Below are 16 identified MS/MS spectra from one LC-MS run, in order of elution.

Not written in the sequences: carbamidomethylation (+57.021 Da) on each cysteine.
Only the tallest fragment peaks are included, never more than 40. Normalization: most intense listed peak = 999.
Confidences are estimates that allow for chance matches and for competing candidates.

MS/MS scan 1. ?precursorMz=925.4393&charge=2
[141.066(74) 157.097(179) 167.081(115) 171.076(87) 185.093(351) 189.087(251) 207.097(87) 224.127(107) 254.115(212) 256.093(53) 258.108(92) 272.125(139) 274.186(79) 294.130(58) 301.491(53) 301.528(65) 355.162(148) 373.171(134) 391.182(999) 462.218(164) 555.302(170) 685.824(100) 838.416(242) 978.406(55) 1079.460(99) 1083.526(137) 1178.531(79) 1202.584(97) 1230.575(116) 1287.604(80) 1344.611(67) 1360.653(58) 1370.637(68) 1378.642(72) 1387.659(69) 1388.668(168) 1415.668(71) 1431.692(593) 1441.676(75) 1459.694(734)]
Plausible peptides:
1. VGNQRPADTSGFGTAPSST | 99%
Cleavages seen: 10 of 18
Peak identities:
  157.10 b2
  167.08 internal-PS-H2O
  185.09 internal-PS
  189.09 y2-H2O
  207.10 y2
  254.12 b3-NH3
  272.13 internal-PSS
  294.13 y3
  373.17 y4-H2O
  391.18 y4
  462.22 y5
  555.30 b5
  685.82 b14-H2O(2+)
  838.42 b8
  1083.53 b11
  1202.58 a12
  1230.58 b12
  1287.60 b13
  1360.65 a14
  1370.64 b14-H2O
  1388.67 b14
  1431.69 a15
  1441.68 b15-H2O
  1459.69 b15

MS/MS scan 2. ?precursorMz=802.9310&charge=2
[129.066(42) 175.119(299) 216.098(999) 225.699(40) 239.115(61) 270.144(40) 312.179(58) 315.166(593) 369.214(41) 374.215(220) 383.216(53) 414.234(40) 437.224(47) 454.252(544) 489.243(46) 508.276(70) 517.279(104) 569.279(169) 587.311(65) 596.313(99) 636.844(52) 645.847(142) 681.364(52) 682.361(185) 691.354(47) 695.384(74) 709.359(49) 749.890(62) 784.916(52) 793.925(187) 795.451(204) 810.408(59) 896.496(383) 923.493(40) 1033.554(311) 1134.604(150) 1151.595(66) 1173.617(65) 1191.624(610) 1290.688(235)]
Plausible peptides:
1. TNVVGTHTLIDAAHR | 99%
Cleavages seen: 13 of 14
Peak identities:
  175.12 y1
  216.10 b2
  239.12 internal-TH
  312.18 y2
  315.17 b3
  383.22 y3
  414.23 b4
  437.22 y4-NH3
  454.25 y4
  508.28 y9-H2O(2+)
  517.28 y9(2+)
  569.28 y5
  587.31 y11-H2O(2+)
  596.31 y11(2+)
  636.84 y12-H2O(2+)
  645.85 y12(2+)
  681.36 a7
  682.36 y6
  691.35 b7-H2O
  695.38 y13(2+)
  709.36 b7
  793.93 prec-H2O(2+)
  795.45 y7
  810.41 b8
  896.50 y8
  923.49 b9
  1033.55 y9
  1134.60 y10
  1151.60 b11
  1173.62 y11-H2O
  1191.62 y11
  1290.69 y12

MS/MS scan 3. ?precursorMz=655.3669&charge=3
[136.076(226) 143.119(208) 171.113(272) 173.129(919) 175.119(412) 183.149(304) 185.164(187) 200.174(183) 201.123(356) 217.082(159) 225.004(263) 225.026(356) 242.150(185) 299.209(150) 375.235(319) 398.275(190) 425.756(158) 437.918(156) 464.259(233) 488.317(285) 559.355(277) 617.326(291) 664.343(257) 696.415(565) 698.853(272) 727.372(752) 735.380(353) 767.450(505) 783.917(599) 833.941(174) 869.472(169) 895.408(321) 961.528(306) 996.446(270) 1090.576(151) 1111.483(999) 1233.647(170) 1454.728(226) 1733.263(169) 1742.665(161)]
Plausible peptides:
1. KVAVIGYGSQGHAHALSLR | 99%
Cleavages seen: 12 of 18
Peak identities:
  136.08 immonium Y
  143.12 internal-VA-CO
  171.11 internal-VA
  175.12 y1
  200.17 a2
  299.21 b3
  375.24 y3
  398.28 b4
  488.32 y4
  559.36 y5
  617.33 y12(2+)
  696.42 y6
  698.85 y13(2+)
  727.37 y14(2+)
  767.45 y7
  783.92 y15(2+)
  961.53 y9
  1233.65 y12
Further peaks fit a co-eluting peptide: TVDTCAAEFAAR (2+, m/z 656.30): b2 201.12, y4 464.26, y6 664.34, y7 735.38, y8 895.41, y10 1111.48

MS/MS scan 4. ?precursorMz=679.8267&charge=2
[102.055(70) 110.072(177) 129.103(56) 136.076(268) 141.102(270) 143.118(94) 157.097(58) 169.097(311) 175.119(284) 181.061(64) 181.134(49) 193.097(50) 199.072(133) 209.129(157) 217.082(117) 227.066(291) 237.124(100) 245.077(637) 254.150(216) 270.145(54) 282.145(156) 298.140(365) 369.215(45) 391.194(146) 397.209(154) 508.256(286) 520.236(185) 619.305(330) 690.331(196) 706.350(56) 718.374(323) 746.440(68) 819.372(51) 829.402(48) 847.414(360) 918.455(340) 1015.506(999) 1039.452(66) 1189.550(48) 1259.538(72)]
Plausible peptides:
1. EDVPAEVVESER | 99%
Cleavages seen: 9 of 11
Peak identities:
  102.06 a1
  141.10 internal-PA-CO
  169.10 internal-PA
  175.12 y1
  217.08 a2
  227.07 b2-H2O
  245.08 b2
  298.14 internal-PAE
  391.19 y3
  397.21 internal-VPAE
  508.26 y9(2+)
  520.24 y4
  619.31 y5
  718.37 y6
  829.40 y7-H2O
  847.41 y7
  918.46 y8
  1015.51 y9

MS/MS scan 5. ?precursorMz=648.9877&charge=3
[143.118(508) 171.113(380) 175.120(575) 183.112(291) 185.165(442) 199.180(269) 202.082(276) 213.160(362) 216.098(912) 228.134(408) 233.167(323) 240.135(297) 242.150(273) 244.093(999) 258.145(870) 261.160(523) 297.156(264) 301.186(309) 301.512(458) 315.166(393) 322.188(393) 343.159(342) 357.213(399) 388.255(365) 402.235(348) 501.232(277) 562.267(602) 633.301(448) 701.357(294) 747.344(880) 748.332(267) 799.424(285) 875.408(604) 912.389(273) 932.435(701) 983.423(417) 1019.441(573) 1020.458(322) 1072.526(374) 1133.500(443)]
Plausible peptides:
1. GGEVSAVVLNSGGANACTGPK | 99%
Cleavages seen: 12 of 20
Peak identities:
  143.12 internal-AV-CO
  171.11 internal-AV
  185.17 internal-VL-CO
  202.08 internal-NS
  213.16 internal-VL
  216.10 a3
  228.13 internal-LN
  240.14 internal-VSA-H2O
  244.09 b3
  258.15 internal-VSA
  301.19 y3
  315.17 a4
  343.16 b4
  357.21 internal-VSAV
  402.24 y4
  501.23 b6
  562.27 y5
  633.30 y6
  747.34 y7
  875.41 y9
  932.44 y10
  1019.44 y11
  1133.50 y12

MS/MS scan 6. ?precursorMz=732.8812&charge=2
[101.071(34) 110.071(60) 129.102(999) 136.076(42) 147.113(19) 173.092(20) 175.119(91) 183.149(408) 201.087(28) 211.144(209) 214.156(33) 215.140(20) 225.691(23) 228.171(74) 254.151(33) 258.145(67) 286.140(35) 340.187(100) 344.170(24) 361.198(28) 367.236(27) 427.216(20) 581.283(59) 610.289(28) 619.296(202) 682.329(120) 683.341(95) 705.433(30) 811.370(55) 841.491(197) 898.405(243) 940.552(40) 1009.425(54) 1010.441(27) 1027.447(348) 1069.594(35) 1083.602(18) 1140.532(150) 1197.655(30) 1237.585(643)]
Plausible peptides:
1. VKPLESETGYWR | 99%
Cleavages seen: 10 of 11
Peak identities:
  136.08 immonium Y
  175.12 y1
  211.14 b2-NH3
  228.17 b2
  340.19 internal-PLE
  344.17 y2-NH3
  361.20 y2
  427.22 internal-PLES
  581.28 y4
  610.29 y10-H2O(2+)
  619.30 y10(2+)
  682.33 y5
  683.34 y11(2+)
  811.37 y6
  898.41 y7
  1027.45 y8
  1140.53 y9
  1237.59 y10

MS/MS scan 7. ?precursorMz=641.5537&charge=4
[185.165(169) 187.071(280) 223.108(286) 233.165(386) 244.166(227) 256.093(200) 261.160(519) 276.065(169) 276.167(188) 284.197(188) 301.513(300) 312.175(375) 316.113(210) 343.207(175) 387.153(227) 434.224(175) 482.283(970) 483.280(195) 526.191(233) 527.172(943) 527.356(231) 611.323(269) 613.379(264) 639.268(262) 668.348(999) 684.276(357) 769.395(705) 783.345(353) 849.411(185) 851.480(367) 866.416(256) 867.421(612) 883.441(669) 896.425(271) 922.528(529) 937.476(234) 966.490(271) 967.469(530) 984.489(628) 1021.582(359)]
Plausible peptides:
1. QGDNELKVVADCSYTNTGEGLHR | 90%
Cleavages seen: 7 of 22
Peak identities:
  276.07 internal-DC
  312.18 y2
  482.28 y4
  526.19 b5-H2O
  527.17 b5-NH3
  611.32 y5
  639.27 b6-H2O
  668.35 y6
  769.40 y7
  866.42 y8-NH3
  867.42 b8-NH3
  883.44 y8
  966.49 b9-NH3
  967.47 y9-NH3
  984.49 y9
Further peaks fit a co-eluting peptide: DAEALVAYCDR (2+, m/z 641.79): b2 187.07, b3 316.11, b4 387.15, y5 684.28, y6 783.35, y7 896.43

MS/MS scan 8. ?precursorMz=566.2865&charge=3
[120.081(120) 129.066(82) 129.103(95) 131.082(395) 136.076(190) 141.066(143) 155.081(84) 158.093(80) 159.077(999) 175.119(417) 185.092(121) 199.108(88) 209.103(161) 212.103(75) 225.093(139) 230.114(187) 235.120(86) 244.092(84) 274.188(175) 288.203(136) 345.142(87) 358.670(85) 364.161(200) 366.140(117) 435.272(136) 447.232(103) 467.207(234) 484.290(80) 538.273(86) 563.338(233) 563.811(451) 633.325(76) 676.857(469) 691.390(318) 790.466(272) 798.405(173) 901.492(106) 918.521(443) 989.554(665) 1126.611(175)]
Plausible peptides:
1. TGADPEHAQVQQFLR | 99%
Cleavages seen: 13 of 14
Peak identities:
  120.08 immonium F
  129.07 internal-GA
  131.08 a2
  141.07 b2-H2O
  158.09 y1-NH3
  159.08 b2
  175.12 y1
  209.10 internal-HA
  212.10 b3-H2O
  230.11 b3
  244.09 internal-GAD
  288.20 y2
  345.14 b4
  364.16 internal-PEH
  435.27 y3
  563.34 y4
  563.81 y9(2+)
  676.86 y11(2+)
  691.39 y5
  790.47 y6
  798.41 y14(2+)
  901.49 y7-NH3
  918.52 y7
  989.55 y8
  1126.61 y9

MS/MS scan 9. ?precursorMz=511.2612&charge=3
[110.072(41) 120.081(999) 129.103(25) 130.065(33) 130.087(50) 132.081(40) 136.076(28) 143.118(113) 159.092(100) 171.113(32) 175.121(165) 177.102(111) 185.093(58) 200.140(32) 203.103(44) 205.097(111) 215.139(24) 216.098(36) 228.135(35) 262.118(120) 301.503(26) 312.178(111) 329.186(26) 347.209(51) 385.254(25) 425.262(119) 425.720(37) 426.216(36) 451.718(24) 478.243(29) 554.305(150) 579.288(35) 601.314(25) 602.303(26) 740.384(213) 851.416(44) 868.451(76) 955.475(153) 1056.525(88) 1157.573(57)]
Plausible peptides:
1. FGGITTSQWEIHR | 99%
Cleavages seen: 11 of 12
Peak identities:
  110.07 immonium H
  120.08 immonium F
  143.12 internal-GI-CO
  159.09 immonium W
  171.11 internal-GI
  175.12 y1
  177.10 a2
  185.09 internal-TT-H2O
  203.10 internal-TT
  205.10 b2
  215.14 internal-IT
  216.10 internal-SQ
  228.14 internal-GGI
  262.12 b3
  312.18 y2
  425.26 y3
  425.72 y6-H2O(2+)
  426.22 y6-NH3(2+)
  478.24 y7(2+)
  554.31 y4
  579.29 y9(2+)
  740.38 y5
  851.42 y6-NH3
  868.45 y6
  955.48 y7
  1056.53 y8
  1157.57 y9

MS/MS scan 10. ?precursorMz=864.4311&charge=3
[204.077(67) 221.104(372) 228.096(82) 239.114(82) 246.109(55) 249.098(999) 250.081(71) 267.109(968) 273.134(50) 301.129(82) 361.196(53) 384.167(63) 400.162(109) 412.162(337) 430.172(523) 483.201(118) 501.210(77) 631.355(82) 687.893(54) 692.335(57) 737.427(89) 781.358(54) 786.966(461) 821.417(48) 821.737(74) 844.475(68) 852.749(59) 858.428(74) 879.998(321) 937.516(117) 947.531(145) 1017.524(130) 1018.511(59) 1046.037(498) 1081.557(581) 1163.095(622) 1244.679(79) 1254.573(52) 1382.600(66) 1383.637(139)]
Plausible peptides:
1. EHYAGCDADVVIGTRPGLTAYVAR | 99%
Cleavages seen: 13 of 23
Peak identities:
  239.11 a2
  249.10 b2-H2O
  267.11 b2
  273.13 internal-HY-CO
  301.13 internal-HY
  412.16 b3-H2O
  430.17 b3
  483.20 b4-H2O
  501.21 b4
  631.36 y12(2+)
  687.89 y13(2+)
  737.43 y14(2+)
  786.97 y15(2+)
  821.42 y23(3+)
  844.48 y16(2+)
  858.43 prec-H2O(3+)
  880.00 y17(2+)
  937.52 y18(2+)
  947.53 y9
  1017.52 y19(2+)
  1046.04 y20(2+)
  1081.56 y21(2+)
  1163.10 y22(2+)
  1244.68 y12-NH3

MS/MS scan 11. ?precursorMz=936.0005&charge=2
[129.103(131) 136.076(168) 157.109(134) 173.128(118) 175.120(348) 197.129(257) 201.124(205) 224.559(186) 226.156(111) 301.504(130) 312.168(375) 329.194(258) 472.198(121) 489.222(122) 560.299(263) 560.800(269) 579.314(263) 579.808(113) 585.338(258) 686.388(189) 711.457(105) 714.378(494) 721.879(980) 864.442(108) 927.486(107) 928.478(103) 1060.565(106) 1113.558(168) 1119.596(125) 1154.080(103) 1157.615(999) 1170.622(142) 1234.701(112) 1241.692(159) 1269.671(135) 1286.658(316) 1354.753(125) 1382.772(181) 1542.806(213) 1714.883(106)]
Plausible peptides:
1. SLIDREPPVYVICPGR | 99%
Cleavages seen: 10 of 15
Peak identities:
  136.08 immonium Y
  157.11 y1-H2O
  173.13 a2
  175.12 y1
  197.13 internal-PV
  201.12 b2
  312.17 y3-NH3
  329.19 y3
  472.20 y4-NH3
  489.22 y4
  579.31 y10(2+)
  585.34 b5
  686.39 a6
  714.38 b6
  721.88 y12(2+)
  864.44 y7
  927.49 prec-NH3(2+)
  1060.57 y9
  1157.62 y10
  1170.62 b10
  1286.66 y11
  1382.77 b12
  1542.81 b13

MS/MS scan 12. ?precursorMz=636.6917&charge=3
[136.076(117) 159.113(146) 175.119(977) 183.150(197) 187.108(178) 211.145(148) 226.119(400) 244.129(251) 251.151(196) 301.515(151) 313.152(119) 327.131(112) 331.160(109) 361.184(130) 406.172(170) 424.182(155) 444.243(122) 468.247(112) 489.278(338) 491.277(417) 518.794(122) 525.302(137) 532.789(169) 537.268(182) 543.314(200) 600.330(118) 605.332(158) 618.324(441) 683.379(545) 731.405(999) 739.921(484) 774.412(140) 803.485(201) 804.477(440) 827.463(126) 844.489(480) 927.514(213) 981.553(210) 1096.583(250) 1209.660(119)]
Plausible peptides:
1. VSDKLGVIDHLLEKADR | 99%
Cleavages seen: 13 of 16
Peak identities:
  159.11 a2
  175.12 y1
  187.11 b2
  244.13 internal-DK
  251.15 internal-HL
  313.15 internal-SDK-H2O
  331.16 internal-SDK
  361.18 y3
  444.24 internal-SDKL
  489.28 y4
  491.28 y8(2+)
  525.30 b5-H2O
  532.79 b10(2+)
  543.31 b5
  600.33 b6
  605.33 y10(2+)
  618.32 y5
  683.38 y12(2+)
  731.41 y6
  739.92 y13(2+)
  827.46 y7-NH3
  844.49 y7
  927.51 b9
  981.55 y8
  1096.58 y9
  1209.66 y10

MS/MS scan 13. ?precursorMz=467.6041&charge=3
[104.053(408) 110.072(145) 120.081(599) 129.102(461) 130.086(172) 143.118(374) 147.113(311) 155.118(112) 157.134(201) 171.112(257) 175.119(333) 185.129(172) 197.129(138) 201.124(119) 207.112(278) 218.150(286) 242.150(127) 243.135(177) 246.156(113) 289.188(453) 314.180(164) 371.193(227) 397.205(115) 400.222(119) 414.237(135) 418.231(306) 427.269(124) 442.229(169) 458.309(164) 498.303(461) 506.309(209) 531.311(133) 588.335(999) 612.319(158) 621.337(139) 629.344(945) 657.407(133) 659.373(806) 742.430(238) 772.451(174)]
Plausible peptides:
1. KNALAMLAGIEAAK | 99%
Cleavages seen: 11 of 13
Peak identities:
  104.05 immonium M
  129.10 y1-H2O
  130.09 y1-NH3
  143.12 internal-GI-CO
  147.11 y1
  157.13 internal-AL-CO
  171.11 internal-GI
  185.13 internal-AL
  201.12 y2-NH3
  218.15 y2
  242.15 internal-LAG
  243.14 internal-IE
  289.19 y3
  314.18 b3
  371.19 internal-AGIE
  400.22 y4-H2O
  418.23 y4
  427.27 b4
  498.30 b5
  531.31 y5
  588.34 y6
  612.32 b6-NH3
  629.34 b6
  659.37 y7
  742.43 b7
  772.45 y8

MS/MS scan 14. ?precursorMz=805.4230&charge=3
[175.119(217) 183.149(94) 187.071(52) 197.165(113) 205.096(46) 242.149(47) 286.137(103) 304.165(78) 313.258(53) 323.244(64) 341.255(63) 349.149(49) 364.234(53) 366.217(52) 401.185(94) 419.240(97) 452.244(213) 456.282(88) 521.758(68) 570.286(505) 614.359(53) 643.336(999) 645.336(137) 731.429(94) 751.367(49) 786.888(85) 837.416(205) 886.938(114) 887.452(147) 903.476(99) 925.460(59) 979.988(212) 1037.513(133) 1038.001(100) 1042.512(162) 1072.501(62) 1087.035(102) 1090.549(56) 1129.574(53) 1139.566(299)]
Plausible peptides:
1. KIVDWVTATDPVADGDRTWLR | 99%
Cleavages seen: 11 of 20
Peak identities:
  175.12 y1
  313.26 a3
  323.24 b3-H2O
  341.26 b3
  366.22 y5(2+)
  452.24 y7(2+)
  456.28 b4
  643.34 y11(2+)
  731.43 y5
  751.37 y13(2+)
  786.89 y14(2+)
  837.42 y15(2+)
  886.94 y16(2+)
  903.48 y7
  979.99 y17(2+)
  1037.51 y18(2+)
  1072.50 y9-NH3
  1087.04 y19(2+)
  1129.57 b10
Further peaks fit a co-eluting peptide: GELGDPPGGWPEPFR (2+, m/z 805.89): b2 187.07, y3 419.24, y5 645.34, y9 1042.51, y10 1139.57

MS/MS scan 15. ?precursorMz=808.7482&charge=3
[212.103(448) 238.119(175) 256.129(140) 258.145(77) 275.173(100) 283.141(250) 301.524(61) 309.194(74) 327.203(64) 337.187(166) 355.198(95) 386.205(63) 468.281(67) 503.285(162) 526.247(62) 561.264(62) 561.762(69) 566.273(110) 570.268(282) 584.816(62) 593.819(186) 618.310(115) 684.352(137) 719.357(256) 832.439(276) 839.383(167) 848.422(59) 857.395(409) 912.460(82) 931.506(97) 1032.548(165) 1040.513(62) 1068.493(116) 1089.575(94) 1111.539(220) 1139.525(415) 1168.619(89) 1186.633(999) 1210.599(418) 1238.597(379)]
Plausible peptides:
1. FRFDFGSPNAVPGTVLTDVEQK | 99%
Cleavages seen: 13 of 21
Peak identities:
  212.10 internal-PN
  238.12 internal-PGT-H2O
  256.13 internal-PGT
  258.15 y2-NH3
  275.17 y2
  283.14 internal-PNA
  355.20 internal-VPGT
  386.21 y3-H2O
  468.28 internal-PGTVL
  503.29 y4
  561.26 b10-H2O(2+)
  561.76 b10-H2O(2+) 13C
  566.27 b4
  570.27 b10(2+)
  584.82 y11-H2O(2+)
  593.82 y11(2+)
  618.31 y5
  719.36 y6
  832.44 y7
  839.38 b7-H2O
  857.40 b7
  931.51 y8
  1032.55 y9
  1068.49 b9
  1089.58 y10
  1111.54 a10
  1139.53 b10
  1168.62 y11-H2O
  1186.63 y11
  1210.60 a11
  1238.60 b11

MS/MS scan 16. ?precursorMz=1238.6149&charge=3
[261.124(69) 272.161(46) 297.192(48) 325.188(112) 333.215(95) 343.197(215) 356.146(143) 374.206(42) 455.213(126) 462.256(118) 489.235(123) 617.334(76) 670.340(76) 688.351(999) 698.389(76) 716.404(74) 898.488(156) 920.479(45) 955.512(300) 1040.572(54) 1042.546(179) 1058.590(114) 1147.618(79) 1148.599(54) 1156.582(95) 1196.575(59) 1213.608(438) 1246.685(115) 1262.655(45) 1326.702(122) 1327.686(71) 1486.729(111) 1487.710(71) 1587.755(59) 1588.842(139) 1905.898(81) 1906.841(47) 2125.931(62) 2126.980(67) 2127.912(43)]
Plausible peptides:
1. AGLTPYLDKVGFNLVGYGCTTCIGNSGPLPEEVSK | 99%
Cleavages seen: 17 of 34
Peak identities:
  261.12 internal-PY
  272.16 internal-GLT
  325.19 b4-H2O
  333.22 y3
  343.20 b4
  356.15 internal-PEE
  374.21 internal-PYL
  455.21 internal-PEEV
  462.26 y4
  489.24 internal-PYLD
  617.33 internal-PYLDK
  670.34 y6-H2O
  688.35 y6
  698.39 b7-H2O
  716.40 b7
  898.49 y8
  955.51 y9
  1040.57 b10-H2O
  1042.55 y10
  1058.59 b10
  1156.58 y11
  1196.58 y12-NH3
  1213.61 y12
  1262.66 b12
  1326.70 y13
  1486.73 y14
  1587.76 y15
  1905.90 y18
  2125.93 y20

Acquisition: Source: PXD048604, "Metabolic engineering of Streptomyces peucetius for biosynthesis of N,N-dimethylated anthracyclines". The origin of the sample is Streptomyces peucetius subsp. caesius. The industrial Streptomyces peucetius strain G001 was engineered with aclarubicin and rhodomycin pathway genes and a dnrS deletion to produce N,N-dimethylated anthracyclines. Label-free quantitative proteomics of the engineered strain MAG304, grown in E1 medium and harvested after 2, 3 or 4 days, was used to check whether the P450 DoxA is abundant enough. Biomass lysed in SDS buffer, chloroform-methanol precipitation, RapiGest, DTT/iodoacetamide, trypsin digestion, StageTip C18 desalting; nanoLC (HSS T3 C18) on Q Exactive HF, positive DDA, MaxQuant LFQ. Enzyme used for proteolysis: trypsin. Note that the data were acquired on Q Exactive HF with HCD fragmentation.